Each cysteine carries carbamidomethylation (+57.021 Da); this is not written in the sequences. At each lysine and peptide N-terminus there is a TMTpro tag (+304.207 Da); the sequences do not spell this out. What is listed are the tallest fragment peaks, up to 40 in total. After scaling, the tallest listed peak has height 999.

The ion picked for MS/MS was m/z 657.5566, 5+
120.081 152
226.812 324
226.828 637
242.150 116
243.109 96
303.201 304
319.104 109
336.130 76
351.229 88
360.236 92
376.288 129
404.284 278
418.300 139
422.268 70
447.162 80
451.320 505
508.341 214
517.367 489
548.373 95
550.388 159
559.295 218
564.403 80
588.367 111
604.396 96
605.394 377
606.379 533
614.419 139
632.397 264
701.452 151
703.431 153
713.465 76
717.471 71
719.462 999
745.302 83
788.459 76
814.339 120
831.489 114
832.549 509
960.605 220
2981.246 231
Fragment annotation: 120.081 [imm. F] | 303.201 [y3²⁺] | 351.229 [y4-NH3²⁺] | 418.300 [b1] | 451.320 [y1] | 508.341 [y2] | 517.367 [b2] | 588.367 [y3-NH3] | 604.396 [a3] | 605.394 [y3] | 632.397 [b3] | 701.452 [y4-NH3] | 703.431 [b4] | 831.489 [b5]
Proposed peptide: IVDAQGNDVLIPGTDM[+15.9949]PAQYFLPGK
Probability: 90%
Modifications: oxidation on M16
Mass error: +0.3 ppm
Bonds covered: 8 of 24
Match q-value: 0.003
Neutral mass: 3282.747 Da

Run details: Protein cleavage by trypsin. The peptides were measured on Orbitrap Fusion Lumos.